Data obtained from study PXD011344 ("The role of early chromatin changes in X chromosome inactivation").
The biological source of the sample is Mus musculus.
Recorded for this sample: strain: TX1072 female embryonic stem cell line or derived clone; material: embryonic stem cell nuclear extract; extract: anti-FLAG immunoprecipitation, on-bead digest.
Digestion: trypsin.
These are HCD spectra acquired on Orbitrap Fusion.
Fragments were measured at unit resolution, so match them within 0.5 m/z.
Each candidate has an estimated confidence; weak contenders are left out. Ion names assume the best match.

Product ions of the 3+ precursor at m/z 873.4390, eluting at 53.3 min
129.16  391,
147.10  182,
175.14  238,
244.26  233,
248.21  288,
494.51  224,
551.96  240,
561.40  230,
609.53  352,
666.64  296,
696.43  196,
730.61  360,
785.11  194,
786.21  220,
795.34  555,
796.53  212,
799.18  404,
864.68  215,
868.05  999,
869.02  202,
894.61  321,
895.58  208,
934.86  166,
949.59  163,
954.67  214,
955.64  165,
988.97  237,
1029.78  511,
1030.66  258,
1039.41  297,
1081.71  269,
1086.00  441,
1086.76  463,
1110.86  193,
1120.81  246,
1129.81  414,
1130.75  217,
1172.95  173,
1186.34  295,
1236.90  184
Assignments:
b16++ 1029.78
b17++ 1086.00
b18++ 1129.81
b12++ 799.18
y1-H2O 129.16
b11++ 730.61
y8 894.61
b10++ 666.64
b19++ 1186.34
y2 248.21
b18-H2O++ 1120.81
y5 561.40
y8 isotope 895.58
b20++ 1236.90
y1 147.10
Interpretation: WQVRFDELKEQHQSMDISLTK [probable]
Theoretical neutral mass: 2617.2959 Da
Intensity explained: 41%
Bond coverage: 9 of 20
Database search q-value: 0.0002
Neutral mass: 2617.295 Da